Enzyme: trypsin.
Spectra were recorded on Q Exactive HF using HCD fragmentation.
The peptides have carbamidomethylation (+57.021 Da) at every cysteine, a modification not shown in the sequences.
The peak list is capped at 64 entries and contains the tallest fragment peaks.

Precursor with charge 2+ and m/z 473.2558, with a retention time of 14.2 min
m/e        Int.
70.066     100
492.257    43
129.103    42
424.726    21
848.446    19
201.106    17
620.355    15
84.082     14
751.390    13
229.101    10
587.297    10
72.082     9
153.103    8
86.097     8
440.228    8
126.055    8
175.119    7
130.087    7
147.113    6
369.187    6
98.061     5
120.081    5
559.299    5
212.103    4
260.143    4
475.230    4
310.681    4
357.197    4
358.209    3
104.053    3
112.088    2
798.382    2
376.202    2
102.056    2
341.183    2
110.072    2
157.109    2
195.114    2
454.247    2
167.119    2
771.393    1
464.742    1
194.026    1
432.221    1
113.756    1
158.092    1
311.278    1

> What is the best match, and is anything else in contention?
PPMKPYGR (prob. 98%)

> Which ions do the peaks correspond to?
70.066 [immonium P], 492.257 [y4], 424.726 [y7 2+], 848.446 [y7], 201.106 [PM-CO internal], 620.355 [y5], 84.082 [immonium K-NH3], 751.390 [y6], 229.101 [PM internal], 175.119 [y1], 260.143 [MK internal], 475.230 [y4-NH3], 310.681 [y5 2+], 357.197 [PMK internal], 104.053 [immonium M], 112.088 [immonium R-NH3], 376.202 [y6 2+], 157.109 [y1-H2O], 195.114 [b2], 454.247 [b4], 167.119 [a2], 771.393 [b7], 464.742 [prec-NH3 2+], 158.092 [y1-NH3]

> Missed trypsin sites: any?
None were missed.

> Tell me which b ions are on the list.
b2, b4 and b7.